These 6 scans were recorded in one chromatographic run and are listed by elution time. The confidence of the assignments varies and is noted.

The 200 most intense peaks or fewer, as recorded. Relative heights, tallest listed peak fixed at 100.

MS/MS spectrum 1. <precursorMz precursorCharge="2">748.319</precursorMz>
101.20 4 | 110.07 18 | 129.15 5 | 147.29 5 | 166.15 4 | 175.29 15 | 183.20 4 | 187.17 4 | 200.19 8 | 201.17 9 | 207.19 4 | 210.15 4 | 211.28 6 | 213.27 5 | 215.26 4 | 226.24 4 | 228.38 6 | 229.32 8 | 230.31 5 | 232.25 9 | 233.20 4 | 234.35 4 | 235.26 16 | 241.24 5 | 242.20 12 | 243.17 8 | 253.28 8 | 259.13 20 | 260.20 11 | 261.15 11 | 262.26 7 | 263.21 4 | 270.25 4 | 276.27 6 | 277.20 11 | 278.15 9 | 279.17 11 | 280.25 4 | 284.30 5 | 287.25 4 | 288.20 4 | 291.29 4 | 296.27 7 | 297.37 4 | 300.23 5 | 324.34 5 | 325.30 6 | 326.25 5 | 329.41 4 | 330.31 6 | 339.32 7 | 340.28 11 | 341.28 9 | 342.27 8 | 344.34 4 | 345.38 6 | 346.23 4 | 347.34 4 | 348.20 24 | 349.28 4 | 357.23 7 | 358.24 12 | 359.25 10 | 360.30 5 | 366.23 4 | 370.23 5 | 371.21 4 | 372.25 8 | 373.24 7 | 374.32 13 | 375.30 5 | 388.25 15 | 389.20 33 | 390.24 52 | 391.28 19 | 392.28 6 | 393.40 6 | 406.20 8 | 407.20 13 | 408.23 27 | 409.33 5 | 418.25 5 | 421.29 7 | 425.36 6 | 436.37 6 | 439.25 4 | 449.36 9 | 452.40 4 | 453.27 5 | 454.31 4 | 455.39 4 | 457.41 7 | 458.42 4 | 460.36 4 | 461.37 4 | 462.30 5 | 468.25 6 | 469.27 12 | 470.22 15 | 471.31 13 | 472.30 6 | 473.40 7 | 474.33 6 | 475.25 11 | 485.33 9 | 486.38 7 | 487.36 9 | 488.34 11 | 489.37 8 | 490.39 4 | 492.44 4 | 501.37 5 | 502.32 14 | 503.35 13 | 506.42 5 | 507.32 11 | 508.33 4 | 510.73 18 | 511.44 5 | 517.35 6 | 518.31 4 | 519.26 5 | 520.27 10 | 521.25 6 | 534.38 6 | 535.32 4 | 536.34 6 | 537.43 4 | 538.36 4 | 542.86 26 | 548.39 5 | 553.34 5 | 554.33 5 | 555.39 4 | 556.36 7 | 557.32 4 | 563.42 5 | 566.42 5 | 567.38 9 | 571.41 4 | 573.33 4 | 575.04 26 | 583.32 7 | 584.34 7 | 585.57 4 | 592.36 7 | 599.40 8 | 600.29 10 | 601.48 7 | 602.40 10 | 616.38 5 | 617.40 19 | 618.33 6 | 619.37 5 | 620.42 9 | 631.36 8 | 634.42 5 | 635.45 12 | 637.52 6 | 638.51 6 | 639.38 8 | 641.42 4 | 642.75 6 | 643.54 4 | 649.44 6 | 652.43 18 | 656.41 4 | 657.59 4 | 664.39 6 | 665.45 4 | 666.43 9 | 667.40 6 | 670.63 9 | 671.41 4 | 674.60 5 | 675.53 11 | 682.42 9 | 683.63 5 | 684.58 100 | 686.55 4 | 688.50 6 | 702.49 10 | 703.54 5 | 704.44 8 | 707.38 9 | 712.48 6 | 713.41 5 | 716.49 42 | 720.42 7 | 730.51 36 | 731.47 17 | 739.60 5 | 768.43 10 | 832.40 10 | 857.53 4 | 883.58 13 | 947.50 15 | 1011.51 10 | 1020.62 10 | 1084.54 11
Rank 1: M(ox)SIHDQEM(diox)MIGR
Confidence: long shot, 25%
Not ruled out: M(ox)SIHDQEMM(diox)IGR (long shot, 15%)
These differ only in where the modification sits.
Observed mass: 1494.623 Da
Ion assignments under the best match: 575.04 is y9++ | 348.20 is b3 | 110.07 is imm H | 235.26 is b2 | 175.29 is y1 | 1020.62 is b8 | 768.43 is y6 | 1011.51 is y8 | 600.29 is b5 | 485.33 is b4 | 232.25 is y2 | 639.38 is y5 | 345.38 is y3 | 330.31 is b3-H2O | 857.53 is b7 | 207.19 is a2

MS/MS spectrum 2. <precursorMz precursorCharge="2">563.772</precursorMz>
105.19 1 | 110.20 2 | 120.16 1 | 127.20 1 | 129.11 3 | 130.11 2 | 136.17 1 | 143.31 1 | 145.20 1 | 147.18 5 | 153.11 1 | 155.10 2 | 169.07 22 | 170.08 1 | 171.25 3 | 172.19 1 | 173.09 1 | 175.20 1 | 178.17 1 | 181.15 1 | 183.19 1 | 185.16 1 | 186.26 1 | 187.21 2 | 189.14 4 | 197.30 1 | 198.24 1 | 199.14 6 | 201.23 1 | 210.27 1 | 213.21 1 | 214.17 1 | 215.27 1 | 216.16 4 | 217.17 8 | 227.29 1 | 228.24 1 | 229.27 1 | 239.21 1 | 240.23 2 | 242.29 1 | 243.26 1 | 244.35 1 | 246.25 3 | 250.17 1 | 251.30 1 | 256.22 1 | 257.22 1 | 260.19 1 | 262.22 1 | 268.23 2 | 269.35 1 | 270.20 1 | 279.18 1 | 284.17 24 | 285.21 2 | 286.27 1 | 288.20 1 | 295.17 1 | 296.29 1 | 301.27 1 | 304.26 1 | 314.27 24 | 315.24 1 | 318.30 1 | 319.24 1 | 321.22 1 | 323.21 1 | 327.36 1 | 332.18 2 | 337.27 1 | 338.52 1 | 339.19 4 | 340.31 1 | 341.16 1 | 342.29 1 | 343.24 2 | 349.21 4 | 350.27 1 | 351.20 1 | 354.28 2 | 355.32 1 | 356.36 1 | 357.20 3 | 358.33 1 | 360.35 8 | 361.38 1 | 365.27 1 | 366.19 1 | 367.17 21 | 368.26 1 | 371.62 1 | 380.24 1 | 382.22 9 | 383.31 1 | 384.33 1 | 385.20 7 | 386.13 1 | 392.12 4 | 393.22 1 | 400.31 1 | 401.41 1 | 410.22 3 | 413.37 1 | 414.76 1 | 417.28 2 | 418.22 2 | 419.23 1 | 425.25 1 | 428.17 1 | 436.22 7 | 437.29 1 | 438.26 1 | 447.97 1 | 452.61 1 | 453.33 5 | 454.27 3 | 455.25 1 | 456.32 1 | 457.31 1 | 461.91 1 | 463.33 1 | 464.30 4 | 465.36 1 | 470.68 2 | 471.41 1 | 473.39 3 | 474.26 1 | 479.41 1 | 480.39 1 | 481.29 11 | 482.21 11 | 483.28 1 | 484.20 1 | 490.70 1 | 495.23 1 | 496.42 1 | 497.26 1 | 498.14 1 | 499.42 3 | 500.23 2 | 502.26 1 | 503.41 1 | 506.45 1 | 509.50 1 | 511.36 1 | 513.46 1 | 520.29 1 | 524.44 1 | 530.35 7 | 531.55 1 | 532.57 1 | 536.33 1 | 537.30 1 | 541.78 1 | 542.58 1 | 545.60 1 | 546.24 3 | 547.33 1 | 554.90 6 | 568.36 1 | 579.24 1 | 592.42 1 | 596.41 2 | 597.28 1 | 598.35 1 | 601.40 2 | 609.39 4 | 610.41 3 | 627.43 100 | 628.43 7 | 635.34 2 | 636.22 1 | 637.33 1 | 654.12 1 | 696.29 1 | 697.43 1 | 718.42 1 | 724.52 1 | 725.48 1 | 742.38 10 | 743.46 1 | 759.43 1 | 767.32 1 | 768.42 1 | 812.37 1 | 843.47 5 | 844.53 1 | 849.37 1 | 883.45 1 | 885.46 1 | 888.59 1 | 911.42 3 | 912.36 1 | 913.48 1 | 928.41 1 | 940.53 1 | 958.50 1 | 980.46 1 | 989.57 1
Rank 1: AN(-nh3)DTDPGLNVK
Confidence: likely, 70%
Observed mass: 1125.529 Da
Ion assignments: 627.43 is y6 | 314.27 is y6++ | 284.17 is b3 | 169.07 is b2 | 367.17 is b4-H2O | 482.21 is b5-H2O | 742.38 is y7 | 360.35 is y3 | 385.20 is b4 | 530.35 is y5 | 628.43 is y6 iso1 | 554.90 is precursor-H2O++ | 147.18 is y1 | 843.47 is y8 | 609.39 is y6-H2O | 473.39 is y4 | 357.20 is a4 | 129.11 is y1-H2O | 246.25 is y2 | 343.24 is y3-NH3 | 368.26 is b4-H2O iso1 | 531.55 is y5 iso1 | 743.46 is y7 iso1 | 483.28 is b5-H2O iso1 | 386.13 is b4 iso1 | 844.53 is y8 iso1 | 474.26 is y4 iso1 | 361.38 is y3 iso1

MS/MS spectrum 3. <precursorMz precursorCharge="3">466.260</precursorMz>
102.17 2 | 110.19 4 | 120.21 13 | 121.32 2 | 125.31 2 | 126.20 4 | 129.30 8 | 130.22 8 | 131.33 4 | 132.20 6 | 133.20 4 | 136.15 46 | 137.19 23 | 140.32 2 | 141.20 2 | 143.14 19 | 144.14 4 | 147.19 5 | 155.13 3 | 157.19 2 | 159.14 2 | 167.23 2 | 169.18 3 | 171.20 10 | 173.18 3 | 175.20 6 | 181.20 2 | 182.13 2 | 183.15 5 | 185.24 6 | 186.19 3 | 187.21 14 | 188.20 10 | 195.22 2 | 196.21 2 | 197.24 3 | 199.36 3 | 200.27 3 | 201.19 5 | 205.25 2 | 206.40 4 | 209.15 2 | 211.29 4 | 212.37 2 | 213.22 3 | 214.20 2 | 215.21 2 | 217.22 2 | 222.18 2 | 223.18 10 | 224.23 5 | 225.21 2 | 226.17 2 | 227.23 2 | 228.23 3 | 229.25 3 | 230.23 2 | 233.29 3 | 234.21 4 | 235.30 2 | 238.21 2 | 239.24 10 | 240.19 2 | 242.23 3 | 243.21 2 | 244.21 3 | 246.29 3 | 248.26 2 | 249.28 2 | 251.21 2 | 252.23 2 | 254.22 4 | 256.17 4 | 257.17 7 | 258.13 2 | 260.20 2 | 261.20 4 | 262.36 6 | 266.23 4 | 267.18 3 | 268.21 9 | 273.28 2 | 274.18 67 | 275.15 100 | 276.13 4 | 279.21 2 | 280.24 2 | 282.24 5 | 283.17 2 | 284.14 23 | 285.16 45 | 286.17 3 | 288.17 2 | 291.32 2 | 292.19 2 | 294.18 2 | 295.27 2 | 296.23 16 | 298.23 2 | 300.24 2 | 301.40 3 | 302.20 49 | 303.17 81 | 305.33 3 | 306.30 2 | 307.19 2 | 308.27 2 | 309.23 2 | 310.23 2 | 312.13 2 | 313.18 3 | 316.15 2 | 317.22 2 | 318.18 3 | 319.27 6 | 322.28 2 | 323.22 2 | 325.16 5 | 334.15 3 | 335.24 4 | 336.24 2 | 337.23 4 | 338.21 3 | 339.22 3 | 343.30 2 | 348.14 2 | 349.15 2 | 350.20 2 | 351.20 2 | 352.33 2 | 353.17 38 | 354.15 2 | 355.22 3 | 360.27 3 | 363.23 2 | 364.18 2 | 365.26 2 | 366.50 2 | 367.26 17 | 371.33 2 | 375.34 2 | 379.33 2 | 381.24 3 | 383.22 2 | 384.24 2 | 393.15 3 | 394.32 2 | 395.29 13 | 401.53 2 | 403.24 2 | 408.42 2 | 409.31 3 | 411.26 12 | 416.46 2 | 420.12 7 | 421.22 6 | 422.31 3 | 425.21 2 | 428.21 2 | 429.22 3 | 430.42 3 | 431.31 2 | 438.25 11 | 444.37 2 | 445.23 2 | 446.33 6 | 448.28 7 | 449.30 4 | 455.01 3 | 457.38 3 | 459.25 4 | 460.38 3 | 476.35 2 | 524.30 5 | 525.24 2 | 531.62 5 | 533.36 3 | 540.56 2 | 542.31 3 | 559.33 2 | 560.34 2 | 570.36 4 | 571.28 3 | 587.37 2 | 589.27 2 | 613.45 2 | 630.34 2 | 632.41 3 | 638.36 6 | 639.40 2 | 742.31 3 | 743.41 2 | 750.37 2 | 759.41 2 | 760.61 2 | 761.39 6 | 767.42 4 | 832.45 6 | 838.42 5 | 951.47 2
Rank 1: K(ac)FQLAENIHVR
Confidence: toss-up, 45%
Not ruled out: (ac)-KFQLAENIHVR (toss-up, 40%)
These differ only in where the modification sits.
Observed mass: 1395.758 Da
Ion assignments under the best match: 274.18 is y2 | 143.14 is a1 | 120.21 is imm F | 411.26 is y3 | 175.20 is y1 | 446.33 is b3 | 638.36 is y5 | 838.42 is y7 | 524.30 is y4 | 767.42 is y6 | 759.41 is b6 | 525.24 is y4 iso1 | 639.40 is y5 iso1

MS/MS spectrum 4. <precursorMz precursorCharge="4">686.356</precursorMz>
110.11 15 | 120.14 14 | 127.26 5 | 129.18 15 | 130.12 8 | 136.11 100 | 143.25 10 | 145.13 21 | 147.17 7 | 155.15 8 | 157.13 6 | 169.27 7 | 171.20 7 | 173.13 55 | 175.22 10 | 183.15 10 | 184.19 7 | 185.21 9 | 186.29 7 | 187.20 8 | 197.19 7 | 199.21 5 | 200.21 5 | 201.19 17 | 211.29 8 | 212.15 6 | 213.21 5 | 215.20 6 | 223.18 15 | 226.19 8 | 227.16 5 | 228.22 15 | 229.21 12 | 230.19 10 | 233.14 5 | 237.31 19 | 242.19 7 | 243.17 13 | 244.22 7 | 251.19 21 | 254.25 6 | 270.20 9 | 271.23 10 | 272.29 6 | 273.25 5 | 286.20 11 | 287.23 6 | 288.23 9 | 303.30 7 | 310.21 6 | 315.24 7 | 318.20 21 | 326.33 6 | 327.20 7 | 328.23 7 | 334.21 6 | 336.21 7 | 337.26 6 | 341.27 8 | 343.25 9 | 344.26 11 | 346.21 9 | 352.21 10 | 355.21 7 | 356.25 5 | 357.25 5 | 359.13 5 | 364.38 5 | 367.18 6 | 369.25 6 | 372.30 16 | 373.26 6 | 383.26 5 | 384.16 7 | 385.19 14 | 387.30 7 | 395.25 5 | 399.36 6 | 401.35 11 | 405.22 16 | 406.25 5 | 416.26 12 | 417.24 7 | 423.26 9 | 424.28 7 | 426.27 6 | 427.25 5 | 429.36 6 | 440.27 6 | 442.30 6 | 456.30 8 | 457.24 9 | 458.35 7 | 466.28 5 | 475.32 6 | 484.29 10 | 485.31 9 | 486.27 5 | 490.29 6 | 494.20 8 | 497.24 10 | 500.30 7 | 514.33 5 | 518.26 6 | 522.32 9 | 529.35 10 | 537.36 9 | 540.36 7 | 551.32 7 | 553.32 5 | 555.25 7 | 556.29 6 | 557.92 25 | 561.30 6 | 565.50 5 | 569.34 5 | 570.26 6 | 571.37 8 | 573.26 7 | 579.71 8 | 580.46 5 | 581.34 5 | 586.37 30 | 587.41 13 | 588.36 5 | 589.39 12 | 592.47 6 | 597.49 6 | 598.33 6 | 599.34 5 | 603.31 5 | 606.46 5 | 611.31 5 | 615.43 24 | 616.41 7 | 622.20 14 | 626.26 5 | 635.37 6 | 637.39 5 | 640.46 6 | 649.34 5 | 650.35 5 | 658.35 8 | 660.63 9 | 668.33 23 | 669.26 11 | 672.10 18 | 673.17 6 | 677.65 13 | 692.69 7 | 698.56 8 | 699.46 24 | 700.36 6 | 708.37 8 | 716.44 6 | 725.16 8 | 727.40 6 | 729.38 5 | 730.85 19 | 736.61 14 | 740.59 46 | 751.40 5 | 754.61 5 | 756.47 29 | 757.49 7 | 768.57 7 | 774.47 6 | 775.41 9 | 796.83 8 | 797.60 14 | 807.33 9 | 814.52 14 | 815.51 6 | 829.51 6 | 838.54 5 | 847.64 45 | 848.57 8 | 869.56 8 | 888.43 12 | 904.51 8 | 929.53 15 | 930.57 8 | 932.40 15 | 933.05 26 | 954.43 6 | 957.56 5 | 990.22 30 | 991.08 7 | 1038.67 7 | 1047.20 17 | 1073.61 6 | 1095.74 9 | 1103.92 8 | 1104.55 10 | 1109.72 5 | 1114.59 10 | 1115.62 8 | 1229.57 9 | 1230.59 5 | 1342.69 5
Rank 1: ATYSINNDGITLHLN(deam)GKDDLGLIQR
Confidence: near certain, 98%
Observed mass: 2741.395 Da
Ion assignments: 136.11 is imm Y | 173.13 is b2 | 740.59 is y13++ | 847.64 is y15++ | 990.22 is y18++ | 586.37 is y5 | 699.46 is y6 | 318.20 is b3-H2O | 145.13 is a2 | 672.10 is y12++ | 1047.20 is y19++ | 405.22 is b4-H2O | 929.53 is y8 | 932.40 is y17++ | 110.11 is imm H | 814.52 is y7 | 587.41 is y5 iso1 | 416.26 is y3 | 286.20 is y2-NH3 | 175.22 is y1 | 1114.59 is y10 | 529.35 is y4 | 423.26 is b4 | 1229.57 is y11 | 1115.62 is y10 iso1 | 930.57 is y8 iso1 | 155.15 is b2-H2O | 303.30 is y2 | 336.21 is b3 | 815.51 is y7 iso1 | 700.36 is y6 iso1 | 1230.59 is y11 iso1 | 650.35 is b6 | 406.25 is b4-H2O iso1 | 1342.69 is y12

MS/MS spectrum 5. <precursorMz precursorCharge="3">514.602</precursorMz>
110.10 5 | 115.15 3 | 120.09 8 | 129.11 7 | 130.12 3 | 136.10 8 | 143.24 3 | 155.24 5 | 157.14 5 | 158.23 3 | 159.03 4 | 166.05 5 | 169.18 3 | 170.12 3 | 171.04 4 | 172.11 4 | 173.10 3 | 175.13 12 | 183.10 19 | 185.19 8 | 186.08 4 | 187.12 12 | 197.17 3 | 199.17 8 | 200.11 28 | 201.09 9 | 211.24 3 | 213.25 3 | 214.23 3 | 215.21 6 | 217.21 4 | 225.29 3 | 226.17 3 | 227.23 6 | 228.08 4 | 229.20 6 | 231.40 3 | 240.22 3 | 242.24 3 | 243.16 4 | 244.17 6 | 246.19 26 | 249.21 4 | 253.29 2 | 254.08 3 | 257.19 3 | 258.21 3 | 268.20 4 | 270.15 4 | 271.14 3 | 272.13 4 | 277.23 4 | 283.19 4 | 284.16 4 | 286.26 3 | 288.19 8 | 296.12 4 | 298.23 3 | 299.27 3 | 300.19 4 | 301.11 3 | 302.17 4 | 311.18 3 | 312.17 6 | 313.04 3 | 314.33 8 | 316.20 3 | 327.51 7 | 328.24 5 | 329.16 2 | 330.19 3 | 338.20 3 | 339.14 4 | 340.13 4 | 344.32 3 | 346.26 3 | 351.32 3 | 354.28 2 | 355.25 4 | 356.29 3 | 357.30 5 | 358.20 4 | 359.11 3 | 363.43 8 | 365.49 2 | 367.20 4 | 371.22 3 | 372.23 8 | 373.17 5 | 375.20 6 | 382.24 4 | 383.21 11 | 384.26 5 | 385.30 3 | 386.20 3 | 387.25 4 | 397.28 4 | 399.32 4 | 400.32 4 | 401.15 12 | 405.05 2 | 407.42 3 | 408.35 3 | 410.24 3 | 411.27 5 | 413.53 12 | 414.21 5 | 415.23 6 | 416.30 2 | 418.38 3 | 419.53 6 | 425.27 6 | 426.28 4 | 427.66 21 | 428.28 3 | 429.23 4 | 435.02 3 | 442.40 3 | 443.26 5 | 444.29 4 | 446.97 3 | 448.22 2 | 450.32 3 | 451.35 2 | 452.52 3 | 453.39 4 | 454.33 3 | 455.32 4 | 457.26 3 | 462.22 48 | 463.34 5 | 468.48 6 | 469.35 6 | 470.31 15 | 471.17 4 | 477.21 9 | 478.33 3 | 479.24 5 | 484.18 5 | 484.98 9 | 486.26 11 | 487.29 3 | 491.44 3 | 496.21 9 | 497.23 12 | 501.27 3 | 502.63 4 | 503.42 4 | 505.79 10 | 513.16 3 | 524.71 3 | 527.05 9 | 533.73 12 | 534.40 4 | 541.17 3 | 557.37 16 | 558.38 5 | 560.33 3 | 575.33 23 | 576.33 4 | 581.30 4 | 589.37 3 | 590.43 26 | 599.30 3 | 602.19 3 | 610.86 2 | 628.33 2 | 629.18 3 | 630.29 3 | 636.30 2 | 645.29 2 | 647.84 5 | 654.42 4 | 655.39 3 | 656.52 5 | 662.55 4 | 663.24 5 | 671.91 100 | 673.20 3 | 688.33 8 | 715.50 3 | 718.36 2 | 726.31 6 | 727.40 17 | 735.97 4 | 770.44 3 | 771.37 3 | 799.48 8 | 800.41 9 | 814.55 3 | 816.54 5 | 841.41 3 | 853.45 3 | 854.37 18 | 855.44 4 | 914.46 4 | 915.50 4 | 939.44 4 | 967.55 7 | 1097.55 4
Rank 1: AQYLIDQLLSEAR + a sodium ion in place of a proton (+21.982 Da) (site open)
Confidence: very likely, 90%
Observed mass: 1540.784 Da
Ion assignments: 671.91 is y11++ | 462.22 is y4 | 200.11 is b2 | 590.43 is y10++ | 246.19 is y2 | 575.33 is y5 | 427.66 is b7++ | 183.10 is b2-NH3 | 854.37 is b7 | 557.37 is y5-H2O | 175.13 is y1 | 533.73 is y9++ | 477.21 is y8++ | 799.48 is y7-NH3 | 688.33 is y6 | 136.10 is imm Y | 967.55 is b8 | 375.20 is y3 | 726.31 is b6 | 558.38 is y5-H2O iso1 | 463.34 is y4 iso1 | 576.33 is y5 iso1 | 855.44 is b7 iso1 | 589.37 is b5

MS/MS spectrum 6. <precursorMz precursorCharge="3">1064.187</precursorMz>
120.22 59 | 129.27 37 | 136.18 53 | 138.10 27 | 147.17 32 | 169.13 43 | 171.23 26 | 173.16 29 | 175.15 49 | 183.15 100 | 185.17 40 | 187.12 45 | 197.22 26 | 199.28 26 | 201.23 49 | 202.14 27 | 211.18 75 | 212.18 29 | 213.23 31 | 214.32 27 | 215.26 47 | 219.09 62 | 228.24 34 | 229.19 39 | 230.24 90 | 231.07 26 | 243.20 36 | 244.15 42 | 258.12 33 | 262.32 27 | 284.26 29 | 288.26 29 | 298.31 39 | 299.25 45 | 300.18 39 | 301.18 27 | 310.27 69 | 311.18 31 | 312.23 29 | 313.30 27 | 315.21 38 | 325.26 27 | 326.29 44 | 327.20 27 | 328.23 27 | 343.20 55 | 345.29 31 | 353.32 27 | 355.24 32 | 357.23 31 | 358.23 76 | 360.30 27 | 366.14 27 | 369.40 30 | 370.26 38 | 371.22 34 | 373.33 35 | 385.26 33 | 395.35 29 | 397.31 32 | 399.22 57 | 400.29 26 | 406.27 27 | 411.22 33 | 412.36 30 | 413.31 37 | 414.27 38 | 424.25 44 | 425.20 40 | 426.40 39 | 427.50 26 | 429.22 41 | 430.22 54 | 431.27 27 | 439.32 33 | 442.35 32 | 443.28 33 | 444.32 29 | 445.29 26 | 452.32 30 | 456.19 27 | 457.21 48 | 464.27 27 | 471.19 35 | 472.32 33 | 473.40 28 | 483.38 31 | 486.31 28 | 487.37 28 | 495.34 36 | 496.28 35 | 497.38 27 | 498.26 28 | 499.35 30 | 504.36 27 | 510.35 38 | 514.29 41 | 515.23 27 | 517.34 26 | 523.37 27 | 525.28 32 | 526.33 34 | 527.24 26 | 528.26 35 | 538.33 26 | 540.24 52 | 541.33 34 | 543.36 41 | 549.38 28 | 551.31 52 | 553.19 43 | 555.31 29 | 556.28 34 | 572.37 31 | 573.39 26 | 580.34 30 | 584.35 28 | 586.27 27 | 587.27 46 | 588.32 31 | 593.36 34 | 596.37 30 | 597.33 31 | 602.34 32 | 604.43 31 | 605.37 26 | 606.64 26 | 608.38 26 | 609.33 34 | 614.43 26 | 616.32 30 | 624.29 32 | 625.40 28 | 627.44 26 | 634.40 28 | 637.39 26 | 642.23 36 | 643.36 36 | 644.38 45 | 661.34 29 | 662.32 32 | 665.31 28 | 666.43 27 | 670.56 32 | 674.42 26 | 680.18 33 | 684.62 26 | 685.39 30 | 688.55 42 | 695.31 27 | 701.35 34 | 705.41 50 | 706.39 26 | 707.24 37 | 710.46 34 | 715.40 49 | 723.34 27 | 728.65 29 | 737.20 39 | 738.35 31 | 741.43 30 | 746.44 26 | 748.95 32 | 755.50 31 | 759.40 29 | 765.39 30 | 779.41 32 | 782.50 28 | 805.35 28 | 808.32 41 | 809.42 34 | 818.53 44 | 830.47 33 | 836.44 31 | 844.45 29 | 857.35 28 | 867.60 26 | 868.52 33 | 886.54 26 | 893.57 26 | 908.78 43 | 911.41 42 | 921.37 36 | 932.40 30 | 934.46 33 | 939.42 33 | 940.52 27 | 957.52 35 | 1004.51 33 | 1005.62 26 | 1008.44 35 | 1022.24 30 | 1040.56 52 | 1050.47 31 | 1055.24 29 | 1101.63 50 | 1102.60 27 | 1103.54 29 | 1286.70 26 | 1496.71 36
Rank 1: AM(ox)FEETTLSLNDLVLPIFVEEEIDDYK as its M+1 isotope
Confidence: toss-up, 45%
Not ruled out: AM(ox)FEETTLSLNDLVLPIFVEEELDDYK as its M+1 isotope (toss-up, 45%)
Mass alone cannot separate the I and L versions.
Observed mass: 3189.539 Da (M+1 peak)
Ion assignments under the best match: 310.27 is y2 | 219.09 is b2 | 120.22 is imm F | 136.18 is imm Y | 540.24 is y4 | 1040.56 is y8 | 911.41 is y7 | 495.34 is b4 | 1496.71 is y12 | 939.42 is b8 | 147.17 is y1 | 624.29 is b5 | 741.43 is b13++ | 782.50 is y6 | 805.35 is y13++ | 366.14 is b3 | 1286.70 is y10

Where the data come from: The study asks whether mass spectrometry can characterise the proteome of the giant Salmonella phage SPN3US during liquid infection of Salmonella Typhimurium. Cultures were infected with phage or mock-infected with buffer and sampled at several time points after infection. Whole-cell proteins were separated by SDS-PAGE and each lane was cut into slices for LC-MS/MS. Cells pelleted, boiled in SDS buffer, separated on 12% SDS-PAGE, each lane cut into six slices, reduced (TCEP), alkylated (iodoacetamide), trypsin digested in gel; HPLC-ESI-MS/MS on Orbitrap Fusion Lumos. Sample details: organism: Salmonella enterica serovar Typhimurium; material: cells; medium: M9CA medium with glucose. Protease: trypsin. The measurements were made on Orbitrap Fusion Lumos. Fragments were measured at unit resolution, so match them within 0.5 m/z.